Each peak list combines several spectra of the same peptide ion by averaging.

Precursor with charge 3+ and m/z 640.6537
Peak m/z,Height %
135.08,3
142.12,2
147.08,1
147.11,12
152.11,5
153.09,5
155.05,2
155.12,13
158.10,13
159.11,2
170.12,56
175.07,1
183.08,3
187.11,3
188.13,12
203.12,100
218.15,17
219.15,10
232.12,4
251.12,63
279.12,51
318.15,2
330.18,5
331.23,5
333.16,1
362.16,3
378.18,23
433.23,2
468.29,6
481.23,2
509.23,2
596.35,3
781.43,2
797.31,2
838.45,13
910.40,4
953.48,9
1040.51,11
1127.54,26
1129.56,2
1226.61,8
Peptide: GKFMVMVSSN(deam)GGQQHIAK (prob. 99%)
Formula: C82H134N24O25S2 | Share of listed intensity explained: 29% | Bonds covered: 11 of 17 | From protein: Tol-Pal system protein TolB (tolB, P0A855) | Protein positions: 343-360 | Organism: Escherichia coli
Assigned peaks:
  147.11 y1
  218.15 y2
  331.23 y3
  468.29 y4
  596.35 y5
  781.43 y7
  838.45 y8
  953.48 y9
  1040.51 y10
  1127.54 y11
  1226.61 y12
  318.15 int MVS
  330.18 int VMV
  362.16 int MVM
  378.18 int FMV
  509.23 int FMVM

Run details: The sample was prepared from Escherichia coli. The method of fragmentation was HCD.